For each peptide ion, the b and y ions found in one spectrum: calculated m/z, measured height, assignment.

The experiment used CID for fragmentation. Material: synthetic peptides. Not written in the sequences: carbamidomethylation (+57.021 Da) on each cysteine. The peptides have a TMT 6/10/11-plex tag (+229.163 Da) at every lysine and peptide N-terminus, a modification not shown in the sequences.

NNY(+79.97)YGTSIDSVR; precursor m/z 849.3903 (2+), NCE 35
274.187 ... 4 y2
344.213 ... 16 b1
361.219 ... 84 y3
458.256 ... 12 b2
476.246 ... 16 y4
589.330 ... 13 y5
620.766 ... 1 y10^2
676.362 ... 20 y6
677.787 ... 1 y11^2
701.286 ... 17 b3
777.410 ... 13 y7
834.432 ... 24 y8
864.349 ... 15 b4
921.371 ... 11 b5
997.495 ... 16 y9
1022.418 ... 6 b6
1109.450 ... 4 b7
1222.534 ... 6 b8
1240.525 ... 11 y10
1337.561 ... 100 b9
1354.568 ... 12 y11
1424.593 ... 3 b10
1523.662 ... 9 b11

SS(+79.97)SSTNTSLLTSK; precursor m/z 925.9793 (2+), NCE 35
376.276 ... 3 y1
463.308 ... 2 y2
564.355 ... 2 y3
677.440 ... 2 y4
790.524 ... 1 y5
877.556 ... 100 y6
978.603 ... 2 y7
1092.646 ... 1 y8
1193.694 ... 1 y9
1280.726 ... 1 y10
1287.603 ... 1 b10
1367.758 ... 3 y11

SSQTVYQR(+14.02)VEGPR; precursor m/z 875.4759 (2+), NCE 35
272.172 ... 3 y2
317.202 ... 7 b1
329.193 ... 70 y3
404.234 ... 8 b2
428.243 ... 3 y7^2
458.236 ... 14 y4
509.775 ... 5 y8^2
532.293 ... 21 b3
557.304 ... 18 y5
559.309 ... 4 y9^2
597.327 ... 11 b8^2
609.833 ... 8 y10^2
633.341 ... 24 b4
646.862 ... 11 b9^2
673.862 ... 13 y11^2
711.383 ... 53 b10^2
717.378 ... 31 y12^2
727.421 ... 11 y6
732.409 ... 70 b5
788.420 ... 77 b12^2
895.472 ... 34 b6
1018.543 ... 16 y8
1023.531 ... 42 b7
1117.611 ... 4 y9
1193.648 ... 12 b8
1218.659 ... 16 y10
1292.716 ... 7 b9
1346.718 ... 7 y11
1421.759 ... 100 b10
1433.750 ... 4 y12
1478.780 ... 10 b11
1575.833 ... 11 b12

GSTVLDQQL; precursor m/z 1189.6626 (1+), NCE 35
374.224 ... 2 b2
475.271 ... 8 b3
574.340 ... 17 b4
687.424 ... 16 b5
802.451 ... 100 b6
930.509 ... 24 b7
1058.568 ... 36 b8

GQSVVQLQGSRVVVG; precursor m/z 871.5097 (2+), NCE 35
287.192 ... 6 b1
401.233 ... 1 y8^2
415.250 ... 10 b2
457.775 ... 10 y9^2
502.282 ... 14 b3
529.346 ... 9 y5
571.338 ... 6 y11^2
601.351 ... 26 b4
616.378 ... 5 y6
620.872 ... 1 y12^2
664.388 ... 1 y13^2
673.399 ... 16 y7
685.391 ... 50 b11^2
700.419 ... 30 b5
728.418 ... 2 y14^2
734.925 ... 31 b12^2
784.460 ... 100 b13^2
801.458 ... 16 y8
828.478 ... 39 b6
833.994 ... 71 b14^2
914.542 ... 14 y9
941.562 ... 18 b7
1042.600 ... 20 y10
1069.620 ... 21 b8
1126.642 ... 6 b9
1141.669 ... 27 y11
1213.674 ... 4 b10
1240.737 ... 9 y12
1327.769 ... 14 y13
1455.828 ... 4 y14
1567.912 ... 2 b13

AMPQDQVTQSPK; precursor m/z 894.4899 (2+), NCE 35
301.207 ... 20 b1
376.276 ... 15 y1
432.248 ... 41 b2
473.328 ... 61 y2
560.361 ... 26 y3
657.359 ... 7 b4
678.870 ... 6 y10^2
688.419 ... 10 y4
744.390 ... 7 y11^2
772.386 ... 100 b5
789.467 ... 38 y5
900.445 ... 13 b6
999.513 ... 43 b7
1016.594 ... 63 y7
1100.561 ... 9 b8
1131.621 ... 10 y8
1228.619 ... 18 b9
1259.679 ... 2 y9
1315.651 ... 24 b10
1356.732 ... 62 y10
1487.773 ... 8 y11

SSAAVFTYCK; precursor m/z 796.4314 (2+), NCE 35
317.202 ... 10 b1
376.276 ... 23 y1
404.234 ... 17 b2
474.247 ... 3 y5^2
475.271 ... 34 b3
536.306 ... 39 y2
546.308 ... 81 b4
645.377 ... 100 b5
699.370 ... 38 y3
800.417 ... 15 y4
893.493 ... 22 b7
947.486 ... 99 y5
1046.554 ... 41 y6
1056.556 ... 8 b8
1117.591 ... 30 y7
1188.628 ... 18 y8
1216.587 ... 10 b9
1275.661 ... 18 y9

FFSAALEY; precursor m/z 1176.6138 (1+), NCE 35
377.239 ... 5 b1
524.307 ... 9 b2
611.339 ... 13 b3
682.376 ... 25 b4
753.413 ... 58 b5
866.497 ... 54 b6
995.540 ... 100 b7

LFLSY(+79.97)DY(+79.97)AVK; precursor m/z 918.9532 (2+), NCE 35
343.254 ... 46 b1
376.276 ... 100 y1
475.344 ... 26 y2
490.323 ... 70 b2
546.381 ... 12 y3
574.237 ... 4 y6^2
603.407 ... 48 b3
617.753 ... 6 y7^2
674.295 ... 9 y8^2
690.439 ... 21 b4
747.830 ... 4 y9^2
789.411 ... 70 y4
904.438 ... 35 y5
933.468 ... 4 b5
1048.495 ... 63 b6
1147.468 ... 14 y6
1234.500 ... 38 y7
1291.525 ... 12 b7
1347.584 ... 42 y8
1362.562 ... 17 b8
1461.631 ... 50 b9
1494.652 ... 27 y9

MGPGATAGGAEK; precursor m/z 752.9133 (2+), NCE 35
361.211 ... 62 b1
376.276 ... 58 y1
418.232 ... 51 b2
505.318 ... 26 y2
515.285 ... 2 b3
544.301 ... 7 y10^2
572.306 ... 41 b4
576.355 ... 12 y3
633.377 ... 23 y4
643.344 ... 43 b5
690.398 ... 100 y5
761.435 ... 42 y6
815.428 ... 34 b7
862.483 ... 69 y7
872.450 ... 23 b8
929.471 ... 8 b9
933.520 ... 17 y8
990.542 ... 19 y9
1000.508 ... 25 b10
1087.594 ... 89 y10
1129.551 ... 48 b11
1144.616 ... 99 y11

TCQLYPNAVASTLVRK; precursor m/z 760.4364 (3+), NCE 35
331.218 ... 14 b1
376.276 ... 50 y1
466.808 ... 9 y6^2
491.249 ... 9 b2
532.377 ... 9 y2
551.861 ... 9 y8^2
587.379 ... 14 y9^2
619.307 ... 27 b3
631.445 ... 14 y3
644.401 ... 23 y10^2
692.927 ... 86 y11^2
732.391 ... 82 b4
744.529 ... 59 y4
774.459 ... 27 y12^2
831.001 ... 14 y13^2
845.577 ... 14 y5
895.455 ... 100 b5
932.609 ... 27 y6
952.517 ... 36 b15^2
975.046 ... 45 y15^2
992.507 ... 5 b6
1003.646 ... 23 y7
1102.715 ... 9 y8
1106.550 ... 5 b7
1173.752 ... 5 y9
1177.587 ... 9 b8
1276.656 ... 5 b9
1384.847 ... 23 y11

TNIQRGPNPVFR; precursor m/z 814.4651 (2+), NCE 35
322.187 ... 4 y2
331.218 ... 7 b1
365.206 ... 2 y6^2
421.256 ... 2 y3
445.261 ... 11 b2
471.767 ... 7 y8^2
518.309 ... 35 y4
555.815 ... 17 b8^2
558.345 ... 17 b3
592.338 ... 9 y10^2
604.341 ... 4 b9^2
632.352 ... 4 y5
649.360 ... 11 y11^2
653.875 ... 54 b10^2
686.403 ... 24 b4
727.409 ... 74 b11^2
729.404 ... 35 y6
786.426 ... 100 y7
842.505 ... 48 b5
899.526 ... 11 b6
942.527 ... 7 y8
996.579 ... 4 b7
1070.585 ... 2 y9
1110.622 ... 33 b8
1183.669 ... 2 y10
1297.712 ... 4 y11
1306.743 ... 9 b10
1453.811 ... 72 b11